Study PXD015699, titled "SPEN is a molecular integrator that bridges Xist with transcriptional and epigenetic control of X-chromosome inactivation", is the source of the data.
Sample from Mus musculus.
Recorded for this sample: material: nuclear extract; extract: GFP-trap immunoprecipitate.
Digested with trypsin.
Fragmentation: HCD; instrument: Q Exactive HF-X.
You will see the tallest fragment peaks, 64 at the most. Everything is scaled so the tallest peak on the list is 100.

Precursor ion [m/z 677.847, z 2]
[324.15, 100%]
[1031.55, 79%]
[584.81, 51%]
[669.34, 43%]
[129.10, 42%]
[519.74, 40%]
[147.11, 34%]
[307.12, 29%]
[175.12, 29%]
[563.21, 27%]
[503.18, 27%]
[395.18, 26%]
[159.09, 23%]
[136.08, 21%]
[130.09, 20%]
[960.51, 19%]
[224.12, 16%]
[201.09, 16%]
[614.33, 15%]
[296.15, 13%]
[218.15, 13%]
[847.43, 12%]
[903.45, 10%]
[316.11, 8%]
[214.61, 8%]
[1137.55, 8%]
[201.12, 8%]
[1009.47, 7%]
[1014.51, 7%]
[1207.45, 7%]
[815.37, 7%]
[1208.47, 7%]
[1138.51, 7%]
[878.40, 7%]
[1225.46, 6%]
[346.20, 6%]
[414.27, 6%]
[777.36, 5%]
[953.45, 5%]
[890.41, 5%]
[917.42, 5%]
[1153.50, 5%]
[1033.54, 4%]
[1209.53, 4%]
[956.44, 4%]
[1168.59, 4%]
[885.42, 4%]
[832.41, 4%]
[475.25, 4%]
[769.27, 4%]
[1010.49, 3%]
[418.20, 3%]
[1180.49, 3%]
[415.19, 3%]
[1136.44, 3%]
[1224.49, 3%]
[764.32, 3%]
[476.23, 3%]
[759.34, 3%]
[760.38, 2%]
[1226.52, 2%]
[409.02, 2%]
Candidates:
1) WHALSREEQAK - 0.99
Matched intensity: 57%; Bonds covered: 9 of 10; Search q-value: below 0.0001; Observed mass: 1353.679 Da; Residues the ladder does not order: R6-E7
Fragment matches:
[324.15, 100%] <b2>
[1031.55, 79%] <y9>
[584.81, 51%] <y10++>
[669.34, 43%] <prec-NH3++>
[129.10, 42%] <y1-H2O>
[519.74, 40%] <?>
[147.11, 34%] <y1>
[307.12, 29%] <?>
[175.12, 29%] <?>
[563.21, 27%] <?>
[503.18, 27%] <?>
[395.18, 26%] <b3>
[159.09, 23%] <imm W>
[136.08, 21%] <?>
[130.09, 20%] <y1-NH3>
[960.51, 19%] <y8>
[224.12, 16%] <?>
[201.09, 16%] <?>
[614.33, 15%] <?>
[296.15, 13%] <a2>
[218.15, 13%] <y2>
[847.43, 12%] <y7>
[903.45, 10%] <?>
[316.11, 8%] <?>
[214.61, 8%] <?>
[1137.55, 8%] <b9>
[201.12, 8%] <y2-NH3>
[1009.47, 7%] <?>
[1014.51, 7%] <y9-NH3>
[1207.45, 7%] <?>
[815.37, 7%] <?>
[1208.47, 7%] <?>
[1138.51, 7%] <?>
[878.40, 7%] <?>
[1225.46, 6%] <?>
[346.20, 6%] <y3>
[414.27, 6%] <?>
[777.36, 5%] <?>
[953.45, 5%] <?>
[890.41, 5%] <?>
[917.42, 5%] <?>
[1153.50, 5%] <?>
[1033.54, 4%] <?>
[1209.53, 4%] <?>
[956.44, 4%] <?>
[1168.59, 4%] <?>
[885.42, 4%] <?>
[832.41, 4%] <?>
[475.25, 4%] <y4>
[769.27, 4%] <?>
[1010.49, 3%] <?>
[418.20, 3%] <?>
[1180.49, 3%] <?>
[415.19, 3%] <?>
[1136.44, 3%] <?>
[1224.49, 3%] <?>
[764.32, 3%] <?>
[476.23, 3%] <?>
[759.34, 3%] <?>
[760.38, 2%] <y6>
[1226.52, 2%] <?>
[409.02, 2%] <?>